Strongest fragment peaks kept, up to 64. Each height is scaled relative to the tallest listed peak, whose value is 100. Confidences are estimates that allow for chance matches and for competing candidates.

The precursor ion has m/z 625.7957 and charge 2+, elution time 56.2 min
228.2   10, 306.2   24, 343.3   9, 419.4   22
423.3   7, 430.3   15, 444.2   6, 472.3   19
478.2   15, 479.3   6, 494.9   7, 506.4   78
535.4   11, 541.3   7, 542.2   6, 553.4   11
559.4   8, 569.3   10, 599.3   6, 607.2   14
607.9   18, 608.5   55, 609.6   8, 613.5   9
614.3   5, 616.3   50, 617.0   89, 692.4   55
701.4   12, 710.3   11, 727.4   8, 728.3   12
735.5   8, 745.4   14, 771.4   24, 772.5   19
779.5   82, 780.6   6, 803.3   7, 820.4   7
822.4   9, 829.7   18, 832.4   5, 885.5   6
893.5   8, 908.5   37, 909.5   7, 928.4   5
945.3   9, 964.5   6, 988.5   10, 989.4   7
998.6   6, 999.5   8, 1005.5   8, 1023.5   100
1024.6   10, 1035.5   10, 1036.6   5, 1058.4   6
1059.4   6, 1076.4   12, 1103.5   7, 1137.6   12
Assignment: LNDESWSLMR
Confidence in the match: 0.99
Alternatives: none
Modifications: none
Monoisotopic mass: 1249.5761 Da
Share of listed intensity explained: 58%
Order taken from the database: M9-R10
Matched peaks: y2 at 306.2, y3 at 419.4, y4 at 506.4, y5 at 692.4, y6 at 779.5, y7 at 908.5, y8 at 1023.5, y9 at 1137.6, y9^2+ at 569.3, b2 at 228.2, b3 at 343.3, b4 at 472.3, b5 at 559.4, b6 at 745.4, b7 at 832.4, y8-18 at 1005.5, b5-18 at 541.3, b6-18 at 727.4, b6-17 at 728.3, b8-17 at 928.4, a4 at 444.2, precursor-18^2+ at 617.0, y6 iso1 at 780.6, y7 iso1 at 909.5, y8 iso1 at 1024.6

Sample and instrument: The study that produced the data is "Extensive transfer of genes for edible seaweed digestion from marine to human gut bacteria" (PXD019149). Source organism: Bacteroides thetaiotaomicron. Sample details: strain: 3731. Proteolysis: trypsin. Spectra from LTQ Orbitrap Classic, fragmentation method CID. Fragment tolerance: 0.5 m/z.